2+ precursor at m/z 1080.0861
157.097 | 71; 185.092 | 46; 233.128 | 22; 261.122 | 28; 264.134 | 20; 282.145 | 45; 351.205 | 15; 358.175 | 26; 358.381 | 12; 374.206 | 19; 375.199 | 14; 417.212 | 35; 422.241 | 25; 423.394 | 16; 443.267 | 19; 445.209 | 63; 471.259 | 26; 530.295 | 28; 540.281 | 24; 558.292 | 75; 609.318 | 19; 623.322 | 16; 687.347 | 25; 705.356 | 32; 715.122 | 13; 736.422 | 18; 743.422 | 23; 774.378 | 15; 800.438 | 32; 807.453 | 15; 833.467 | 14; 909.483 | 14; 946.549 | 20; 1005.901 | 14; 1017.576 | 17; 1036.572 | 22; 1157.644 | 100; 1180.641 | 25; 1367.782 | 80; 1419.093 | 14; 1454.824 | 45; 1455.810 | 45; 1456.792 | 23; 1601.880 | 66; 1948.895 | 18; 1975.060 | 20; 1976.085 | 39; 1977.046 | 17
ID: SPPYIFSPIPFLGHAIAFGK
Confidence: 99%
Modifications: none; Matched intensity: 72%; Bond coverage: 12 of 19; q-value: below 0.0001; Source protein: Lanosterol 14-alpha demethylase (CYP51A1, Q16850); Residues: 66-85; Organism: Homo sapiens; Precursor neutral mass: 2158.158 Da; Residues the ladder does not order: P8-I9, P10-L12, H14-I16, F18-K20
Peaks accounted for: 157.097 is a2 | 185.092 is b2 | 233.128 is int PY-28 | 261.122 is int PY | 264.134 is b3-18 | 282.145 is b3 | 351.205 is y3 | 358.175 is int PPY | 374.206 is int PYI | 417.212 is a4 | 422.241 is y4 | 445.209 is b4 | 471.259 is int PPYI | 530.295 is a5 | 540.281 is b5-18 | 558.292 is b5 | 687.347 is b6-18 | 705.356 is b6 | 743.422 is y7 | 774.378 is b7-18 | 800.438 is y8 | 1036.572 is y19^2 | 1157.644 is y11 | 1367.782 is y13 | 1454.824 is y14 | 1601.880 is y15 | 1975.060 is y18

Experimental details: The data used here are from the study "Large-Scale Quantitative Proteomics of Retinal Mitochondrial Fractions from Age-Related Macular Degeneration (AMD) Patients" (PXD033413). Sample origin: Homo sapiens. Conditions of this sample: material: retinal pigment epithelium, organelle-enriched fraction; clinical group: no AMD (Minnesota Grading System stage 1). Cleavage enzyme: trypsin. Data were collected on Orbitrap Fusion Lumos.